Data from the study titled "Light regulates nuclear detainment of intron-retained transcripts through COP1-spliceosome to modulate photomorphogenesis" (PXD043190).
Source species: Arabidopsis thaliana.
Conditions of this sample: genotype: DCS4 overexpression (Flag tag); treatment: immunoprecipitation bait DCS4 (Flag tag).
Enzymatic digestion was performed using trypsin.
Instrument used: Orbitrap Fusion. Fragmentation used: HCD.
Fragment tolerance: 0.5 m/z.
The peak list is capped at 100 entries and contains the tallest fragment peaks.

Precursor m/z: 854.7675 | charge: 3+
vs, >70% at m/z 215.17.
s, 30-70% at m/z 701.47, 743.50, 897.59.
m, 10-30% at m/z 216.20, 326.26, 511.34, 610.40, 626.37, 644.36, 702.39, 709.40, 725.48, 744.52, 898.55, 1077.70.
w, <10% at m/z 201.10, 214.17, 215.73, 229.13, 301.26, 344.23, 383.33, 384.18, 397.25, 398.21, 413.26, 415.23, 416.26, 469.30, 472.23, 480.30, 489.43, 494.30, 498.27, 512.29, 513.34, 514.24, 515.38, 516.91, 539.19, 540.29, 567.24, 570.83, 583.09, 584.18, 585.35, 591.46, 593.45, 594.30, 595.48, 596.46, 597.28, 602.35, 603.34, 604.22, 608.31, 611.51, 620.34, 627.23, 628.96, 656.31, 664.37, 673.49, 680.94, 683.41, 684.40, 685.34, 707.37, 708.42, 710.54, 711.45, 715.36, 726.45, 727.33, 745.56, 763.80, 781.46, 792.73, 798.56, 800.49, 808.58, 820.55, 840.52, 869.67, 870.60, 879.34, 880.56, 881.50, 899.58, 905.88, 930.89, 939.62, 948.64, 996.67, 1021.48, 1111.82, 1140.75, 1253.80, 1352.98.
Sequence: EVDATQVPVEANVVPVPDSTSNVPV
Assignment confidence: secure
Monoisotopic mass: 2561.2861 Da; Precursor mass error: -2.1 ppm; Share of listed intensity explained: 39%; Backbone bonds with an ion: 11 of 24; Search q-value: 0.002; Observed mass: 2561.281 Da; Termini: one end was not made by the enzyme; Order taken from the database: E1-V2, T5-Q6, E10-N12, P15-T20, S21-V23, P24-V25
Labelled peaks: y2 = 215.17; b2 = 229.13; b3-H2O = 326.26; b3 = 344.23; b4-H2O = 397.25; b4 = 415.23; y5 = 515.38; b6-H2O = 626.37; b6-H2O iso1 = 627.23; b6 = 644.36; b7-H2O = 725.48; b7-H2O iso1 = 726.45; b7 = 743.50; b7 iso1 = 744.52; b8 = 840.52; y9-H2O = 897.59; y9-H2O iso1 = 898.55; b9 = 939.62; y11 = 1111.82; b12 = 1253.80